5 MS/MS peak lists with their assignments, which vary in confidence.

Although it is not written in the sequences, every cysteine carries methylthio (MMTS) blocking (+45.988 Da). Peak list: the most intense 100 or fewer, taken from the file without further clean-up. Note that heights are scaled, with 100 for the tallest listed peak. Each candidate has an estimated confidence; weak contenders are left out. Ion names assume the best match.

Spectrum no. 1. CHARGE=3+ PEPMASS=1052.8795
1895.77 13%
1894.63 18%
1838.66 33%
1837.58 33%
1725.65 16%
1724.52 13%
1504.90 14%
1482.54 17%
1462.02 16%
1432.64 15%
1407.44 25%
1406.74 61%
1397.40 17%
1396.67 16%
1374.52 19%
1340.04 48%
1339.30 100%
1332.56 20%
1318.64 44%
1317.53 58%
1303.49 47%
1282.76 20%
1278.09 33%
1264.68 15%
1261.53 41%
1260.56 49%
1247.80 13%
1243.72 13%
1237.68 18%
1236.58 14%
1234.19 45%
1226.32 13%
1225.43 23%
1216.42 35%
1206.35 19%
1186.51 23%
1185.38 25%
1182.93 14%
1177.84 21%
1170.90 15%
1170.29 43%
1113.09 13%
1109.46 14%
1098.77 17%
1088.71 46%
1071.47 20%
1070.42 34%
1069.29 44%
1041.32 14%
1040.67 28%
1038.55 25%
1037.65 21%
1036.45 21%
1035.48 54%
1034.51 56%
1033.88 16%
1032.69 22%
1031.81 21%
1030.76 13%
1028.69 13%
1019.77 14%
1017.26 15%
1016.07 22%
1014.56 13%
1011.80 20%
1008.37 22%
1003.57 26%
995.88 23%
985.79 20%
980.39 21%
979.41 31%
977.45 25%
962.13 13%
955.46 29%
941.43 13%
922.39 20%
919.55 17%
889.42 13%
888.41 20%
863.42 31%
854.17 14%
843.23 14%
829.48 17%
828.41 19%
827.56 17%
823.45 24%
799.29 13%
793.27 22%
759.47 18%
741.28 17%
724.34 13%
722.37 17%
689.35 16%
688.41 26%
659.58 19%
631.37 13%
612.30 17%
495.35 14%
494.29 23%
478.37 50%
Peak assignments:
y4: 478.37
y6 +PI: 688.41
y8 +YQ: 979.41
y11 +PLA: 1260.56
y12 +G: 1317.53
y20²⁺: 985.79
b8: 941.43
b10 +ED: 1185.38
b13 +PEA: 1482.54
b16²⁺ +GGG: 827.56
b17 +A: 1724.52
b18 +L: 1837.58
b18²⁺: 919.55
b19 +G: 1894.63
b22²⁺ +PLA: 1088.71
b23²⁺ +Y: 1170.29
b24²⁺ +Q: 1234.19
b26²⁺ +PI: 1339.30
b29²⁺ +PFS: 1504.90
b25²⁺ or b11: 1282.76
y8+i: 980.39
b10+i: 1186.51
y11+i: 1261.53
y12+i: 1318.64
b17+i: 1725.65
b18+i: 1838.66
b19+i: 1895.77
Proposed sequence: LPIEDPYLEDPEAGGGALGPLAYQPIPFSK at M+2 - very likely
Order not fixed by the main ion series: L1-L8, E9-D10, P11-A13, P20-A22, P25-I26, P27-S29

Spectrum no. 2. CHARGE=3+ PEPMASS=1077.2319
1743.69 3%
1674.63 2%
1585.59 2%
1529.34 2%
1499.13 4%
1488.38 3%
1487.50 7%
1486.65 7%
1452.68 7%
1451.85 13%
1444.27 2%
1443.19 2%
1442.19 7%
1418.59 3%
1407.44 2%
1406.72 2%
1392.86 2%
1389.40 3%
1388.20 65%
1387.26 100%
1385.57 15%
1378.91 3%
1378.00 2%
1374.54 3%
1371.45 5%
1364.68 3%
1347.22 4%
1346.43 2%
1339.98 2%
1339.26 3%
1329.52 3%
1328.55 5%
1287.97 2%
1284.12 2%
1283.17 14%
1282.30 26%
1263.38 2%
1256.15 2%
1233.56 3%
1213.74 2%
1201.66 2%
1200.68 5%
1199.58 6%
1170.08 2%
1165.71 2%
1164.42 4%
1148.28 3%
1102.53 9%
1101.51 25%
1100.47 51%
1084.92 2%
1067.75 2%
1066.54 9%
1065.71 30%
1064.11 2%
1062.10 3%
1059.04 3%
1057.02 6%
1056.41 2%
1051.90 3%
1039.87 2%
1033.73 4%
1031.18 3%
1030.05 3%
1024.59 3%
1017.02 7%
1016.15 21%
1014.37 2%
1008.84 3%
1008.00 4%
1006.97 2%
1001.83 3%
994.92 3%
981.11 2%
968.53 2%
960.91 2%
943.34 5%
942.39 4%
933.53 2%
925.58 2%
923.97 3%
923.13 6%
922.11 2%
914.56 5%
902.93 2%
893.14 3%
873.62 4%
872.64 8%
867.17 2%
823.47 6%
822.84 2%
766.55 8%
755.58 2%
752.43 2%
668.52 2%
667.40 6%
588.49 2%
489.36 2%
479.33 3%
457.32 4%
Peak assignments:
y11: 1100.47
y12 +V: 1199.58
y13 +E: 1328.55
y14 +G: 1385.57
y15 +T: 1486.65
y23²⁺: 1233.56
y24²⁺ +P: 1282.30
y26²⁺ +PL: 1387.26
y27²⁺ +E: 1451.85
b14: 1418.59
b16²⁺ +LL: 822.84
b17²⁺ +V: 872.64
b20²⁺ +TGE: 1016.15
b21²⁺ +V: 1065.71
y11+i: 1101.51
y12+i: 1200.68
y13+i: 1329.52
y15+i: 1487.50
Proposed sequence: AAGGAEPLPEGLFWLLVTGEVPTDAQVAALSK with a sodium ion in place of a proton (+21.982 Da) (unlocalised) - toss-up

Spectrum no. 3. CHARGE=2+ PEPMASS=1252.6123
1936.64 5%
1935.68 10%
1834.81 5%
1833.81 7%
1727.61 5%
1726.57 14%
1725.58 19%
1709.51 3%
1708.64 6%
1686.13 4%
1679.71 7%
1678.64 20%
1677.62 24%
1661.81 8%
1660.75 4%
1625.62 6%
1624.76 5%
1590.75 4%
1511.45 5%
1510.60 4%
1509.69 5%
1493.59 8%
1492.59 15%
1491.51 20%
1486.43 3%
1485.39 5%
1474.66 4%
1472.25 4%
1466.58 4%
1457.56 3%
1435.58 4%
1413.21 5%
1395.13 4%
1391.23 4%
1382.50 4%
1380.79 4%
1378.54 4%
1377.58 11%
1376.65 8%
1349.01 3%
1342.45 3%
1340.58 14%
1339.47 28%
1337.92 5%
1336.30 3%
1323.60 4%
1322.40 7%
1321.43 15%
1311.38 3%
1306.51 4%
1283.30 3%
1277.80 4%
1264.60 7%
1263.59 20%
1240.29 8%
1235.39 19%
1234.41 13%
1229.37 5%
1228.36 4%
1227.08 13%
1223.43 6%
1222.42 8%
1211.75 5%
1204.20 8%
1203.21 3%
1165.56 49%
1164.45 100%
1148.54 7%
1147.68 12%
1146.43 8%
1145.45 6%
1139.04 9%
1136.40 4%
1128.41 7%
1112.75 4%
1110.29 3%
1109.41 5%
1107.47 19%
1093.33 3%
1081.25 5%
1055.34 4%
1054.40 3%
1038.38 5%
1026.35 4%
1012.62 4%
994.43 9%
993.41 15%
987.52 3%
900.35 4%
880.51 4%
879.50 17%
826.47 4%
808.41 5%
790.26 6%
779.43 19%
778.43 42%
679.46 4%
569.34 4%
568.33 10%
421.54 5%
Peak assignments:
y4: 568.33
y6 +PI: 778.43
y7 +T: 879.50
y8 +N: 993.41
y12: 1377.58
b10: 1240.29
b11 +V: 1339.47
b13 +GN(deam): 1511.45
b14 +N: 1625.62
y13-H2O: 1474.66
y14-H2O: 1660.75
b9-H2O: 1109.41
b10-H2O: 1222.42
b11-H2O: 1321.43
b15-H2O: 1708.64
y4+i: 569.34
y6+i: 779.43
y7+i: 880.51
b9-H2O+i: 1110.29
b10-H2O+i: 1223.43
b11-H2O+i: 1322.40
b11+i: 1340.58
Proposed sequence: FYTEEGVWDLVGN(deam)NTPIFFVR - likely or FYTEEGVWDLVGNNTPIFFVR at M+1 - long shot or FYTEEGVWDLVGNN(deam)TPIFFVR - long shot

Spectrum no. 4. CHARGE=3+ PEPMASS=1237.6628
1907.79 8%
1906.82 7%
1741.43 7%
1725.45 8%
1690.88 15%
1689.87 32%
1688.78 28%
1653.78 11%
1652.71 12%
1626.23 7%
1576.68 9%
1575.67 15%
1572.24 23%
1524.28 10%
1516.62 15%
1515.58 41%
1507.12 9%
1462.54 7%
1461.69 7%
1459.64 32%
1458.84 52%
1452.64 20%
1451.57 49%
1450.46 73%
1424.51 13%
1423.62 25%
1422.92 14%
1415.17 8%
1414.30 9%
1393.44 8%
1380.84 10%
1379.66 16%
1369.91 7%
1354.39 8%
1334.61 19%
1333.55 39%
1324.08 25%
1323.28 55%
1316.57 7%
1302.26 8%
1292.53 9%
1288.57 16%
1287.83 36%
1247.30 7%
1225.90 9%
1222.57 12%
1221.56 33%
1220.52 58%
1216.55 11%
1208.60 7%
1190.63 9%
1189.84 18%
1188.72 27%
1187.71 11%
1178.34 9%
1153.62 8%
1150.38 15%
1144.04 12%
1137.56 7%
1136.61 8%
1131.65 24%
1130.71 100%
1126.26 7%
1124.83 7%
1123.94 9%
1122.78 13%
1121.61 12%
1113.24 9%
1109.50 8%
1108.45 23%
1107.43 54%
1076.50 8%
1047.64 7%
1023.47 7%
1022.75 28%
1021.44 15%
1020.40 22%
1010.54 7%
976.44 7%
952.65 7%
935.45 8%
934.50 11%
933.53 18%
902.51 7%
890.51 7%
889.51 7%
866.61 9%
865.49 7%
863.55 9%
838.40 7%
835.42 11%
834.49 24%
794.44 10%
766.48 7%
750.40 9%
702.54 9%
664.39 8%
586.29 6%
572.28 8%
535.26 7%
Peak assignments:
y5: 535.26
y6 +E: 664.39
y8 +GI: 834.49
y9 +V: 933.53
y10 +S: 1020.40
y11 +S: 1107.43
y12 +L: 1220.52
y13 +I: 1333.55
y14 +K: 1461.69
y15 +N: 1575.67
y17²⁺ +DI: 902.51
y21²⁺: 1130.71
y24²⁺ +AKD: 1287.83
y25²⁺ +A: 1323.28
y26²⁺ +L: 1379.66
y27²⁺ +S: 1423.62
y28²⁺ +A: 1458.84
y29²⁺ +L: 1515.58
y30²⁺ +L: 1572.24
y32³⁺ +AY: 1126.26
b7: 794.44
b8 +A: 865.49
b9 +S: 952.65
b11 +LA: 1136.61
b14 +AKD: 1450.46
b17²⁺ +PTE: 889.51
b18 +E: 1906.82
b24²⁺: 1302.26
b29²⁺: 1524.28
b32²⁺ +ESD: 1689.87
y13-NH3: 1316.57
y21-H2O²⁺: 1121.61
y27-H2O²⁺: 1414.30
y16 or y32²⁺: 1688.78
y8+i: 835.42
y9+i: 934.50
y10+i: 1021.44
y11+i: 1108.45
b11+i: 1137.56
y12+i: 1221.56
y13+i: 1334.61
b14+i: 1451.57
y14+i: 1462.54
y15+i: 1576.68
b18+i: 1907.79
Proposed sequence: YVAAYLLASLAAKDPTEEDINKILSSVGIESDSVK at M+1 - near certain
Order not fixed by the main ion series: Y1-A3, A4-Y5, A12-D14, P15-E17, D19-I20, G28-I29, S31-D32, S33-K35

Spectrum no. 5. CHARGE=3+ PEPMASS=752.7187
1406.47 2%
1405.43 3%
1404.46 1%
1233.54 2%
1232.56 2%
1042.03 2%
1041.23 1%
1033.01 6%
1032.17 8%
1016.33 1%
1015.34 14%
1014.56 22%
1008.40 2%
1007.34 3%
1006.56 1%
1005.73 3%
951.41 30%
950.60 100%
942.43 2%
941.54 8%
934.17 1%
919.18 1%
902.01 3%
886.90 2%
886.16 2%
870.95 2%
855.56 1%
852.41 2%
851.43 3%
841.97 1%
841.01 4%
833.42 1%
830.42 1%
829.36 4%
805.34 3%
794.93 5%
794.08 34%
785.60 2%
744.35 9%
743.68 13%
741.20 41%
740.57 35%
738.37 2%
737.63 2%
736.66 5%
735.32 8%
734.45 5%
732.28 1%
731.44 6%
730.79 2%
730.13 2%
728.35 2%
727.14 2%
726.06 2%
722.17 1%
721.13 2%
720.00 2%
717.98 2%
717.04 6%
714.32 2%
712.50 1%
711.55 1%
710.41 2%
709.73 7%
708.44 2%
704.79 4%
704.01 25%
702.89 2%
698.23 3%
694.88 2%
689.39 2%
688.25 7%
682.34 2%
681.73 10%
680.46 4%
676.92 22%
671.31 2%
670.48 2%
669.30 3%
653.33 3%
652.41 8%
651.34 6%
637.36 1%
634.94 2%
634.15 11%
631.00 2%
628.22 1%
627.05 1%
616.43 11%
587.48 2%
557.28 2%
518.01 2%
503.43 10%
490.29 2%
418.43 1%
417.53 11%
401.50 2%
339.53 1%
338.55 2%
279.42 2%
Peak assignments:
y8²⁺: 503.43
y10²⁺ +PE: 616.43
y11²⁺ +K: 680.46
y13²⁺ +NL: 794.08
y14²⁺ +D: 851.43
y15²⁺ +T: 902.01
y16²⁺ +P: 950.60
y16³⁺: 634.15
y17²⁺ +K: 1014.56
y17³⁺: 676.92
y16-H2O²⁺: 941.54
b6-NH3: 652.41
b18-H2O²⁺: 1032.17
y6²⁺ or b11³⁺: 417.53
b6-NH3+i: 653.33
Proposed sequence: QVKPTDNLKPEGDFERPER at M+1 - near certain
Order not fixed by the main ion series: Q1-V2, N7-L8, P10-E11, G12-R19

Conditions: The sample comes from Bemisia tabaci. The sample: material: whole adult insects; medium: cotton seedlings. The proteins underwent trypsin digestion. Instrument: LTQ Orbitrap Velos. Fragment m/z values are accurate only to about 0.5.